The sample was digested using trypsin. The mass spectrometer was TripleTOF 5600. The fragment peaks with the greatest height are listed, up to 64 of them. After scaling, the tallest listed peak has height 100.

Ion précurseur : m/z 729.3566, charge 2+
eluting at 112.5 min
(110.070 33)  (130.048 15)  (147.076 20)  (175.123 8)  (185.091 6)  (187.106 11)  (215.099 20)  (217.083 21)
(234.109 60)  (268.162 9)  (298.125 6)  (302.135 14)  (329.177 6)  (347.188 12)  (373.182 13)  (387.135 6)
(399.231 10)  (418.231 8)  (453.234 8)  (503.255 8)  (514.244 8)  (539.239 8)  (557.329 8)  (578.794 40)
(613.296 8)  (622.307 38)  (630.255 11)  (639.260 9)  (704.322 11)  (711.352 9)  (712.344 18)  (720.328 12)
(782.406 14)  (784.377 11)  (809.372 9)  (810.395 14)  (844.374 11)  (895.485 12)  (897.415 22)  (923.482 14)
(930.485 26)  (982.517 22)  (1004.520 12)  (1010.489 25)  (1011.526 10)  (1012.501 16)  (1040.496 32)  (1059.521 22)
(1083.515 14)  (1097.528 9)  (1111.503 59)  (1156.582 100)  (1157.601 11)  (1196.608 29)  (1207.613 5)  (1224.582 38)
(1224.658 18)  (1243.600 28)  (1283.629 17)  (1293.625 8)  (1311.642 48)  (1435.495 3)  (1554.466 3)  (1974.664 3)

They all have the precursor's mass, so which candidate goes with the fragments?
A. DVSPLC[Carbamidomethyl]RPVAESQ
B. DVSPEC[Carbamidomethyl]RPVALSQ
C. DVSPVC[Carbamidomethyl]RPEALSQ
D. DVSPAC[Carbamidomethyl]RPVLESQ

Answer: B (DVSPEC[Carbamidomethyl]RPVALSQ). Tally of matched b and y ions: 11 for A, 17 for B, 15 for C and 12 for D.

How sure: 99%
What each peak is:
* 147.076 = y(1)
* 234.109 = y(2)
* 347.188 = y(3)
* 418.231 = y(4)
* 930.485 = y(8)
* 1059.521 = y(9)
* 1156.582 = y(10)
* 578.794 = y(10)++
* 1243.600 = y(11)
* 622.307 = y(11)++
* 215.099 = b(2)
* 302.135 = b(3)
* 844.374 = b(7)
* 1040.496 = b(9)
* 1111.503 = b(10)
* 1224.582 = b(11)
* 1311.642 = b(12)
* 130.048 = y(1)-NH3
* 217.083 = y(2)-NH3
* 329.177 = y(3)-H2O
* 613.296 = y(11)-H2O++
* 1293.625 = b(12)-H2O
* 187.106 = a(2)
* 1196.608 = a(11)
* 185.091 = int. SP
* 387.135 = int. PEC[Carbamidomethyl]